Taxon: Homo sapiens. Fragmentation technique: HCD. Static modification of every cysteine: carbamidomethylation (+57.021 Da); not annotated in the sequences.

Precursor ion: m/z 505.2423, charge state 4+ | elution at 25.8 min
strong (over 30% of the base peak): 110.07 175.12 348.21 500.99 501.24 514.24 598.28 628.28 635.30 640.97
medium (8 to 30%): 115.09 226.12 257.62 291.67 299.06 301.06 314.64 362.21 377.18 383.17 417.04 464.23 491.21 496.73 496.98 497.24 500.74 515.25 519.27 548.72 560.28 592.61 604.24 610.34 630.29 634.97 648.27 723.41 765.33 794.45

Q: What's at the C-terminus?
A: Arginine (R)

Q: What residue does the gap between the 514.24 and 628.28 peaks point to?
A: Observed difference: 114.04. Matching residue: asparagine (N). Residue mass: 114.04.

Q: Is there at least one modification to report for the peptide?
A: No, there is none to report.

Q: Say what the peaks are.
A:
175.12,y1
377.18,y3
514.24,y4
257.62,y4++
628.28,y5
314.64,y5++
765.33,y6
383.17,y6++
491.21,y8++
548.72,y9++
648.27,y11++
598.28,y15+++
640.97,y16+++
226.12,b2
610.34,b5
723.41,b6
362.21,b6++
794.45,b7
519.27,b9++
464.23,b12+++
604.24,y10-NH3++
500.74,parent-H2O++++
500.99,parent-NH3++++
110.07,Imm-H
501.24,parent-NH3++++ isotope

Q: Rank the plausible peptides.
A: PQDRLLAQDSEHNHSDR
Confidence: 0.99

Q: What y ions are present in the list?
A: y1, y3, y4, y5, y6, y8, y9, y11, y15 and y16.

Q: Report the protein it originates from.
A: Voltage-dependent L-type calcium channel subunit beta-3 (CACNB3, P54284), residues 455 to 471.